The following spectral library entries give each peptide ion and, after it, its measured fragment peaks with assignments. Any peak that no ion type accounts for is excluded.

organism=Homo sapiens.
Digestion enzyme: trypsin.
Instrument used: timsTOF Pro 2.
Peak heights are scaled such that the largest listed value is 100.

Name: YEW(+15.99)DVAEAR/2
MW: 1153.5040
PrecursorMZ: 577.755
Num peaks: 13
246.155 4 y2
293.115 6 b2
417.175 3 int W(+15.99)DV
423.193 10 y7-NH3²⁺
446.233 21 y4
545.300 26 y5
568.760 4 precursor-H2O²⁺
610.210 3 b4
660.331 36 y6
844.398 47 y7-H2O
862.402 100 y7
974.411 4 y8-NH3
991.446 31 y8
Conf.: fairly high, 90%